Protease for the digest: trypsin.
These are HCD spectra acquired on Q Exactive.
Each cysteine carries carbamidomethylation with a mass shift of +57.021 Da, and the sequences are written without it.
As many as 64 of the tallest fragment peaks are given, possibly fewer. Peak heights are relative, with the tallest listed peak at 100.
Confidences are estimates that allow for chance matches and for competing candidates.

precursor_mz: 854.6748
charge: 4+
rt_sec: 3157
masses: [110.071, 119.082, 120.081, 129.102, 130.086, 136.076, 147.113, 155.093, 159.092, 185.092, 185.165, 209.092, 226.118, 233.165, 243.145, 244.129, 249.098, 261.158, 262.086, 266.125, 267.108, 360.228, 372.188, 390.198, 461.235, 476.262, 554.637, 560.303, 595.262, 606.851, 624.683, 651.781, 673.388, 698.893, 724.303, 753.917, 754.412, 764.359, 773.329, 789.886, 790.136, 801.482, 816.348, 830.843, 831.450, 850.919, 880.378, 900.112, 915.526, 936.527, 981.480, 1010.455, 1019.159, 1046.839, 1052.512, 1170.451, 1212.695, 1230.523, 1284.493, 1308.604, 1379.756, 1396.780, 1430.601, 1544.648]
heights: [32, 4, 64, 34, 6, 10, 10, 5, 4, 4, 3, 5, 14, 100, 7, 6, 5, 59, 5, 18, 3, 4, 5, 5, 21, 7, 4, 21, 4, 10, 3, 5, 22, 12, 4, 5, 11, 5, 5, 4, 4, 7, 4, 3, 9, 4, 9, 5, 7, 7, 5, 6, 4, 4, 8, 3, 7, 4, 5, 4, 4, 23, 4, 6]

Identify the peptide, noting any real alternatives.
  FIVDGWHEMDAENPLHQPSPSLNKLVAENK (99%)

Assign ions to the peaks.
110.071 is Imm-H, 120.081 is Imm-F, 129.102 is y1-H2O, 130.086 is y1-NH3, 147.113 is y1, 159.092 is Imm-W, 185.092 is internal PS, 226.118 is internal QP, 233.165 is a2, 243.145 is y2-H2O, 244.129 is y2-NH3, 249.098 is internal HE-H2O, 261.158 is b2, 266.125 is internal HQ, 267.108 is internal HE, 360.228 is b3, 372.188 is y3-H2O, 390.198 is y3, 461.235 is y4, 476.262 is internal PLHQ, 554.637 is y15+++, 560.303 is y5, 606.851 is y11++, 624.683 is y17+++, 673.388 is y6, 698.893 is y13++, 753.917 is y14-H2O++, 754.412 is y14-NH3++, 801.482 is y7, 831.450 is y15++, 900.112 is y24+++, 915.526 is y8, 936.527 is y17++, 1010.455 is b17++, 1052.512 is b28+++, 1212.695 is y11, 1230.523 is b10, 1379.756 is y13-NH3, 1396.780 is y13, 1430.601 is b12, 1544.648 is b13

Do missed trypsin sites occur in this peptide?
1 found, after K24.

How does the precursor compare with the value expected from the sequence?
Compared with the calculated m/z (854.6739), the error amounts to +1.0 ppm.

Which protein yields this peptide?
Hydroxyacyl-coenzyme A dehydrogenase, mitochondrial (HADH, Q16836), residues 272 to 301.

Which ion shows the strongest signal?
m/z 233.165 represents a2, namely the first 2 residues (FI), charge 1+, minus CO.